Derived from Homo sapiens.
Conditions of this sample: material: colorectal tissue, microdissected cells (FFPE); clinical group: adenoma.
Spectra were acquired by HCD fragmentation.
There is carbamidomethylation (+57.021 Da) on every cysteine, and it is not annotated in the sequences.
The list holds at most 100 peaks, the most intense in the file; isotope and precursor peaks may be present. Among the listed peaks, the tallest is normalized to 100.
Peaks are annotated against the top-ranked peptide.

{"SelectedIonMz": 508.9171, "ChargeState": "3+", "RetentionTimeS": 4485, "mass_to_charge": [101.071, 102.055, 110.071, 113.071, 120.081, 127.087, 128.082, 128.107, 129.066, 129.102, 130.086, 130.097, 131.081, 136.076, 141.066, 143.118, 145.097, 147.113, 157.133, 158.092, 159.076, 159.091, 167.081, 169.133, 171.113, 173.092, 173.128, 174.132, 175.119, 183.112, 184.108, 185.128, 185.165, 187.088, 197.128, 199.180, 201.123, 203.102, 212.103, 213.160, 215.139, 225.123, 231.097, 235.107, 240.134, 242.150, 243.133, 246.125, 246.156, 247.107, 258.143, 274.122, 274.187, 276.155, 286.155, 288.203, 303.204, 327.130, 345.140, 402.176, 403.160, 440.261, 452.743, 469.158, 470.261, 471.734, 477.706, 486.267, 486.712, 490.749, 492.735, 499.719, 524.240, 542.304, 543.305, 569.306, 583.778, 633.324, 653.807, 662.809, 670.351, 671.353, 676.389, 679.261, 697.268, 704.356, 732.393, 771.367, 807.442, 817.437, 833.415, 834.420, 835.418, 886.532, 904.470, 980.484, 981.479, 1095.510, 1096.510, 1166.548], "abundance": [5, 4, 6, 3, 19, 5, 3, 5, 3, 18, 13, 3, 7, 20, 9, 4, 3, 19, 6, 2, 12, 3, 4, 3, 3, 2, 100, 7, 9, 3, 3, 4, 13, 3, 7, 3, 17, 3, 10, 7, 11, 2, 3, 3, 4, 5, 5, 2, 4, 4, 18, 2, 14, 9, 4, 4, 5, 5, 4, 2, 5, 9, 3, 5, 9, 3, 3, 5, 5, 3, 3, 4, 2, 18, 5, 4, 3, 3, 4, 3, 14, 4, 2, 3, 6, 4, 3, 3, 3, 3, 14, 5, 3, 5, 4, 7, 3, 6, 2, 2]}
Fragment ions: 147.11 = y_1 +K | 303.20 = y_3 +GV | 440.26 = y_4 +H | 569.31 = y_5 +E | 670.35 = y_6 +T | 833.42 = y_7 +Y | 980.48 = y_8 +F | 490.75 = y_8²⁺ | 1095.51 = y_9 +D | 1166.55 = y_10 +A | 583.78 = y_10²⁺ | 662.81 = y_12²⁺ +GT | 201.12 = b_2 +SL | 258.14 = b_3 +G | 129.10 = y_1-H2O | 130.09 = y_1-NH3 | 653.81 = y_12-H2O²⁺ | 183.11 = b_2-H2O | 240.13 = b_3-H2O | 173.13 = a_2 | 131.08 = GT-CO internal | 141.07 = GT-H2O internal | 143.12 = LG-CO internal | 145.10 = TA-CO internal | 159.08 = GT internal | 171.11 = LG internal | 173.09 = TA internal | 203.10 = TE-CO internal | 231.10 = TE internal | 345.14 = GTAD internal | 102.06 = immonium E | 110.07 = immonium H | 120.08 = immonium F | 136.08 = immonium Y | 174.13 = a_2 isotope | 671.35 = y_6 isotope | 834.42 = y_7 isotope | 835.42 = y_7 2nd isotope | 981.48 = y_8 isotope | 1096.51 = y_9 isotope
Best hit: SLGTADFYTEHGVK [high]
Mods: none
Molecular formula: C68H101N17O23
Mass error: +2.5 ppm
Intensity explained: 57%
Backbone bonds with an ion: 11 of 13
Protein's organism: Homo sapiens
Precursor neutral mass: 1523.729 Da